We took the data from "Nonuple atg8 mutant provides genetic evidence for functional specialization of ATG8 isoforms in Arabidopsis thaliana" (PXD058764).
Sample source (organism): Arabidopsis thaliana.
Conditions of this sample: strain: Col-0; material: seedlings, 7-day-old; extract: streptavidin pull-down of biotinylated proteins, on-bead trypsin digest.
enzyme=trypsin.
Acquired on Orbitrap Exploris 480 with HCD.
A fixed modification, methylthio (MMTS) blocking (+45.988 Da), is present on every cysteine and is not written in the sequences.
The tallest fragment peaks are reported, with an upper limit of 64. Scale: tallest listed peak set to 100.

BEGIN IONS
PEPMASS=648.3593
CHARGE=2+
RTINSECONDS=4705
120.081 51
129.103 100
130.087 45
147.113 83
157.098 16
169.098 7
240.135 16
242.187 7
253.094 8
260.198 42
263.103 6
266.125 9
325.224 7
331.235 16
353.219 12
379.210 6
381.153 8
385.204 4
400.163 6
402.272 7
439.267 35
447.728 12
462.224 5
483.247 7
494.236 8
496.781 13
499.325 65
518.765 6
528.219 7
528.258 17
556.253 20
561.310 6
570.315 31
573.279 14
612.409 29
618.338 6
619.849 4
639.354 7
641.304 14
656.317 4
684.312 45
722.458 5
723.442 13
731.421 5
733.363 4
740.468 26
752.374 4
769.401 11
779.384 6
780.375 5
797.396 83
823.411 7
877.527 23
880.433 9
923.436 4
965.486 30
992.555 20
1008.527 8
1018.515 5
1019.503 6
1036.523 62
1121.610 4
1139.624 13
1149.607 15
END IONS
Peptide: GVFDHQLPAALK
Est. probability: 99%
Calculated mass: 1294.7034 Da
Mass error: +0.5 ppm
Bonds covered: 11 of 11
Taxon: Arabidopsis thaliana
Measured neutral mass: 1294.704 Da
Order taken from the database: none
Peak annotations: y1 at 147.113, y2 at 260.198, y3 at 331.235, y4 at 402.272, y5 at 499.325, y6 at 612.409, y7 at 740.468, y8 at 877.527, y8^2+ at 439.267, y9 at 992.555, y9^2+ at 496.781, y10 at 1139.624, y10^2+ at 570.315, y11^2+ at 619.849, b2 at 157.098, b5 at 556.253, b6 at 684.312, b7 at 797.396, b8^2+ at 447.728, b9 at 965.486, b9^2+ at 483.247, b10 at 1036.523, b10^2+ at 518.765, b11 at 1149.607, y1-NH3 at 130.087, y2-H2O at 242.187, y7-NH3 at 723.442, y10-H2O at 1121.610, y10-H2O^2+ at 561.310, b7-H2O at 779.384, b7-NH3 at 780.375, b10-H2O at 1018.515, b10-NH3 at 1019.503, a2 at 129.103, a5 at 528.258, a6 at 656.317, a7 at 769.401, a10 at 1008.527, precursor-H2O^2+ at 639.354, int. PA at 169.098, int. PAA at 240.135, int. DH at 253.094, int. FD at 263.103, int. HQ at 266.125, int. LPAA at 353.219, int. HQL at 379.210, int. DHQ at 381.153, int. FDH at 400.163, int. DHQL at 494.236, int. FDHQ at 528.219, Imm-F at 120.081